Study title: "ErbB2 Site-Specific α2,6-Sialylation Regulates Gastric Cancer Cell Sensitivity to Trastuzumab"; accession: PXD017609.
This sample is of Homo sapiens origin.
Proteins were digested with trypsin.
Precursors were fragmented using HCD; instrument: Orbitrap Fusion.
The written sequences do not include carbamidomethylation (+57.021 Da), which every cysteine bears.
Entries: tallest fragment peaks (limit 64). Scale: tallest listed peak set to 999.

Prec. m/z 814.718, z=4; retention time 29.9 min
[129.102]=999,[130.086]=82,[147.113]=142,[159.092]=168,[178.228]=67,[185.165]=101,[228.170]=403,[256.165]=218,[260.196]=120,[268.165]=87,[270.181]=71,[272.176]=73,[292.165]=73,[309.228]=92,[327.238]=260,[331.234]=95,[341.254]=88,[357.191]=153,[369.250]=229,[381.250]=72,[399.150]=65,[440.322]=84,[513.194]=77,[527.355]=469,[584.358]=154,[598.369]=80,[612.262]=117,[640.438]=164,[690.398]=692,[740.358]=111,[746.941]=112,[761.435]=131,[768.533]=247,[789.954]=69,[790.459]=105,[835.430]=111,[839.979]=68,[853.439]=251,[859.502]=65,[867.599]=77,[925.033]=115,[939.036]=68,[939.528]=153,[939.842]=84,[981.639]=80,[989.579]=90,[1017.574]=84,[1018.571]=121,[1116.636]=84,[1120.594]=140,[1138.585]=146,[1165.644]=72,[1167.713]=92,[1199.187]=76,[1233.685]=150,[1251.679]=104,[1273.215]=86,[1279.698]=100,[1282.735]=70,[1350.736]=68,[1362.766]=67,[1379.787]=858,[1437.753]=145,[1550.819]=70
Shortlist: {"VKVLGSGAFGTVYKGIWIPDGENVKIPVAIK": "99%"}
Mods: none; Formula: C154H247N37O40; Monoisotopic mass: 3254.8431 Da; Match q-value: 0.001; From protein: Receptor tyrosine-protein kinase erbB-2 (ERBB2, P04626); Species: Homo sapiens; Measured neutral mass: 3254.843 Da
Peak assignments: y(1)-H2O (129.102), y(1)-NH3 (130.086), y(1) (147.113), imm(W) (159.092), b(2) (228.170), y(2) (260.196), PVA internal (268.165), VLG internal (270.181), YK internal (292.165), b(3)-H2O (309.228), b(3) (327.238), y(3) (331.234), KVL internal (341.254), GIW internal (357.191), IPVA internal (381.250), PDGE internal (399.150), b(4) (440.322), PDGEN internal (513.194), y(5) (527.355), y(11)++ (584.358), PDGENV internal (612.262), y(6) (640.438), y(13)++ (690.398), y(14)++ (746.941), y(7) (768.533), y(30)++++ (789.954), y(15)++ (839.979), b(9) (859.502), y(8) (867.599), y(17)++ (925.033), b(18)++ (939.036), y(9) (981.639), a(11) (989.579), b(11) (1017.574), b(12) (1116.636), y(11) (1167.713), y(22)++ (1199.187), b(13) (1279.698), y(12) (1282.735), y(13)-NH3 (1362.766), y(13) (1379.787)